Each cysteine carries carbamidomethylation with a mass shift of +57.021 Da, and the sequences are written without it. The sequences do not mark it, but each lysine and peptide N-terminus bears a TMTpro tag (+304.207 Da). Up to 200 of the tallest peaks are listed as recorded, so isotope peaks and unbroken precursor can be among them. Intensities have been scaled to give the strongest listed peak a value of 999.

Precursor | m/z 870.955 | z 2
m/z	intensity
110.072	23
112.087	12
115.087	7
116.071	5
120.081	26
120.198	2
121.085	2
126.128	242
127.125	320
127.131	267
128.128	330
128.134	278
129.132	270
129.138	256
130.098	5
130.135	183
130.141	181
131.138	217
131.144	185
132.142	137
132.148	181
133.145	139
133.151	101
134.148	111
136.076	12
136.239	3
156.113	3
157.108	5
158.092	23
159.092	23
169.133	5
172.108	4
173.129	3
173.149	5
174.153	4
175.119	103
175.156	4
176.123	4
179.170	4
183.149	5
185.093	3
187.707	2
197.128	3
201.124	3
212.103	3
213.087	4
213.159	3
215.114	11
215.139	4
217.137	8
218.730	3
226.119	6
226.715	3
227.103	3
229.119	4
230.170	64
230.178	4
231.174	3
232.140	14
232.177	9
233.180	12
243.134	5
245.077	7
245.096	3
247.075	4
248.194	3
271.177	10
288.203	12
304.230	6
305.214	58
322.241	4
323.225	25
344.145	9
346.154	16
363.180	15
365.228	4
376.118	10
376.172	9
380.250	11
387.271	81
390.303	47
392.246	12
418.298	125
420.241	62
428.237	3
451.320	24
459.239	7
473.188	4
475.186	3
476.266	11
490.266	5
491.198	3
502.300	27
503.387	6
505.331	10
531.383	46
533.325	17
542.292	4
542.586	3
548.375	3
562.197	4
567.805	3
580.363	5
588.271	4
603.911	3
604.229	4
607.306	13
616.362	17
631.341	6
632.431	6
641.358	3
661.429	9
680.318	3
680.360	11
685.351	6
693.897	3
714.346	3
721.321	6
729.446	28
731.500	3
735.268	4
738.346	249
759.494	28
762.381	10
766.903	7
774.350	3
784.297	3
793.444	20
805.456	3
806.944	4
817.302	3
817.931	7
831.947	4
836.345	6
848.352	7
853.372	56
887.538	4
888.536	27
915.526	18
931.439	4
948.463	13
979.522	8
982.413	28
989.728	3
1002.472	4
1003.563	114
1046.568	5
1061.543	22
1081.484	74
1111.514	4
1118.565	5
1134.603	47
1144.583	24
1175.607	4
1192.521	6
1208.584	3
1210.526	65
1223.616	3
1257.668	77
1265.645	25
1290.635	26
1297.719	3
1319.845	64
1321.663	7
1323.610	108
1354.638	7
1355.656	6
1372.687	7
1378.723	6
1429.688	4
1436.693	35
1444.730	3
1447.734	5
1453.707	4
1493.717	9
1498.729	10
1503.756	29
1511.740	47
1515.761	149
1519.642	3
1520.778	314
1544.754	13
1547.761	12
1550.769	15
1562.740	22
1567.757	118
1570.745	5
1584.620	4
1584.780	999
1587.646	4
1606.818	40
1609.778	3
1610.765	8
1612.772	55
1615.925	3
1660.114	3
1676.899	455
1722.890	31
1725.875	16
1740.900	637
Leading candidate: LIEVEDMMLMGR
Certainty: firm
Close rivals: none in contention
Bonds covered: 11 of 11
Protein match: Smoothelin-like protein 2 (SMTNL2, A0A9F2PL82)
Position in protein: 445-456
Protein's organism: Python bivittatus
Observed mass: 1739.895 Da
Residues whose order the peaks leave open: none
Matched peaks: 112.087 [R-NH3 immonium], 126.128 [reporter ion], 127.125 [reporter ion], 127.131 [reporter ion], 128.128 [reporter ion], 128.134 [reporter ion], 129.132 [reporter ion], 129.138 [reporter ion], 130.135 [reporter ion], 130.141 [reporter ion], 131.138 [reporter ion], 131.144 [reporter ion], 132.142 [reporter ion], 132.148 [reporter ion], 133.145 [reporter ion], 133.151 [reporter ion], 134.148 [reporter ion], 157.108 [y1-H2O], 158.092 [y1-NH3], 175.119 [y1], 176.123 [y1 iso1], 215.114 [y2-NH3], 232.140 [y2], 305.214 [tag ion], 344.145 [internal VED], 346.154 [y3-NH3], 363.180 [y3], 376.118 [internal EDM], 376.172 [internal MML], 390.303 [a1], 418.298 [b1], 459.239 [y4-NH3], 473.188 [internal EVED], 475.186 [internal VEDM], 476.266 [y4], 491.198 [internal DMML], 503.387 [a2], 531.383 [b2], 607.306 [y5], 632.431 [a3], 721.321 [y6-NH3], 731.500 [a4], 738.346 [y6], 759.494 [b4], 836.345 [y7-NH3], 853.372 [y7], 888.536 [b5], 982.413 [y8], 1003.563 [b6], 1081.484 [y9], 1134.603 [b7], 1192.521 [y10-H2O], 1210.526 [y10], 1265.645 [b8], 1323.610 [y11], 1378.723 [b9], 1740.900 [precursor]

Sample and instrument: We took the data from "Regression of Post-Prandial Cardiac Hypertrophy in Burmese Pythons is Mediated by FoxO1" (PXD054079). Taxonomy: Python bivittatus. Ventricle lysed in SDS buffer, reduced/alkylated, SP3 digestion with Lys-C/trypsin, TMTpro 16-plex labelling, high-pH reversed-phase fractionation into 12 fractions, nano C18 LC on Q Exactive HF-X, HCD MS2 data-dependent top-15. The sample: material: heart ventricle tissue; mixed: pooled feeding timepoints (TMT multiplex). Proteins were subjected to digestion with trypsin. Data acquired on Q Exactive HF-X. Fragments with a clear isotope pattern were recalculated as singly charged ions.